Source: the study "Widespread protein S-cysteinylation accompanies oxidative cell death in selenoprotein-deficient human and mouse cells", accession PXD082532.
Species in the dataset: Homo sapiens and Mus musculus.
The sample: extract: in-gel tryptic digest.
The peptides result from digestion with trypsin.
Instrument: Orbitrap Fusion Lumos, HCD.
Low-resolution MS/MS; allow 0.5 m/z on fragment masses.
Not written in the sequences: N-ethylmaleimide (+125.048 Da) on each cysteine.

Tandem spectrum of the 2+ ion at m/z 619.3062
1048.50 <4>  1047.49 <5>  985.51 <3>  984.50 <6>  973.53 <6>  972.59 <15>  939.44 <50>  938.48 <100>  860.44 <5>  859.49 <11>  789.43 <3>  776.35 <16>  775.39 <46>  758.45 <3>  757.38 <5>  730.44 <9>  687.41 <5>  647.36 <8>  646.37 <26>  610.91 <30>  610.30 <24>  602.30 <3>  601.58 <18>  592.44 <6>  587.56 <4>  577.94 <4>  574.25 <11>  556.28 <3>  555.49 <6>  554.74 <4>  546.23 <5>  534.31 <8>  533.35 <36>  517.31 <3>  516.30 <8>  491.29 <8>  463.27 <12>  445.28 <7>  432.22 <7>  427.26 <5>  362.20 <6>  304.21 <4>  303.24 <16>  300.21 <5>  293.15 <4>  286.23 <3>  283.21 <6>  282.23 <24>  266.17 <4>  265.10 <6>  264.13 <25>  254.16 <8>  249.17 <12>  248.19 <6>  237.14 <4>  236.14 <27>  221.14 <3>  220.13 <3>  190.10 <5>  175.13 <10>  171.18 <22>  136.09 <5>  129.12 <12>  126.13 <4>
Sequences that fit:
- (ac)-EKYEITEQR, 0.50
- EK(ac)YEITEQR, 0.35
- another sequence or form, 0.15
Localization is not certain.
Neutral mass: 1236.598 Da
Annotated peaks (best match): 175.13 is y1 | 303.24 is y2 | 432.22 is y3 | 533.35 is y4 | 646.37 is y5 | 775.39 is y6 | 938.48 is y7 | 300.21 is b2 | 463.27 is b3 | 286.23 is y2-17 | 516.30 is y4-17 | 757.38 is y6-18 | 282.23 is b2-18 | 445.28 is b3-18 | 574.25 is b4-18 | 687.41 is b5-18 | 789.43 is b6-17 | 610.30 is precursor-18^2 | 136.09 is imm(Y) | 517.31 is y4-17 M+1 | 534.31 is y4 M+1 | 647.36 is y5 M+1 | 776.35 is y6 M+1 | 939.44 is y7 M+1